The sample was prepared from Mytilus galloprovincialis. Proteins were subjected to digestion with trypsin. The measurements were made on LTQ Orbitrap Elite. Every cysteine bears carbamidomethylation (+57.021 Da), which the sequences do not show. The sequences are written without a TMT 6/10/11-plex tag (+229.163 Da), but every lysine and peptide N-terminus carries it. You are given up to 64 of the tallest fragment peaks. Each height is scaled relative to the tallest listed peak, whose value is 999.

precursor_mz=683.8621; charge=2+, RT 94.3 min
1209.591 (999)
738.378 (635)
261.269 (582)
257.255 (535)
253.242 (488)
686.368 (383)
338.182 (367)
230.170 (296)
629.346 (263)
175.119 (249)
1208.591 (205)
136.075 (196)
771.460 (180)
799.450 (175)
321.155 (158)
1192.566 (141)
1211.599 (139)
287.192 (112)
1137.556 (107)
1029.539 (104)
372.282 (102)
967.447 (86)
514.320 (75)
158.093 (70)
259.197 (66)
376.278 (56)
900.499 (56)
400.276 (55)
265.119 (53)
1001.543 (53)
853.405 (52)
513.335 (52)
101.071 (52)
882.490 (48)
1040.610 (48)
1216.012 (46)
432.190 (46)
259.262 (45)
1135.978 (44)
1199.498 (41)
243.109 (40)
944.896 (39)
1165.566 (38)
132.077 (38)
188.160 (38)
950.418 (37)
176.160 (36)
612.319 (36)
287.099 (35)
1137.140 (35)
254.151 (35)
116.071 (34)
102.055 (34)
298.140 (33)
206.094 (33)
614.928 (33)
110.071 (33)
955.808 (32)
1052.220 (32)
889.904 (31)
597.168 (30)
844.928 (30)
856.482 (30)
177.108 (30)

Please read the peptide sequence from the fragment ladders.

At charge 2+, a precursor m/z of 683.8621 gives a neutral mass of 1365.710 Da.

y ions, from the C-terminus, starting at water plus a proton (19.018):
y1 175.119: +156.101 = R
y2 338.182: +163.063 = Y
y? 738.378: +400.196 = residues not identified by this step
y? 853.405: +115.027 = D
y? 967.447: +114.042 = N
How far from the last y ion to MH+? 399.27 = possibly A + V, or G + L/I, after taking off the terminal +229.16

Series: b; read from: N-terminus; start: a proton (1.007):
b1 287.192: +286.185 = G with the terminal +229.16
b2 400.276: +113.084 = L/I
b3 514.320: +114.044 = N
b4 629.346: +115.026 = D
b5 686.368: +57.022 = G
b6 799.450: +113.082 = L/I
b7 900.499: +101.049 = T
b8 1029.539: +129.040 = E
Mass difference, last b ion to MH+ minus H2O: 319.17 = possibly R + Y

So the match is GINDGLTEYR, and its mass works out to 1365.709 Da. These steps cannot tell L from I.

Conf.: 0.99
Peak labels: 175.119 y1, 338.182 y2, 738.378 y6, 853.405 y7, 967.447 y8, 287.192 b1, 400.276 b2, 514.320 b3, 629.346 b4, 686.368 b5, 799.450 b6, 900.499 b7, 1029.539 b8, 158.093 y1-17, 321.155 y2-17, 950.418 y8-17, 612.319 b4-17, 882.490 b7-18, 259.197 a1, 372.282 a2, 771.460 a6, 1001.543 a8, 287.099 NDG internal, 102.055 immonium E, 136.075 immonium Y, 230.170 intact tag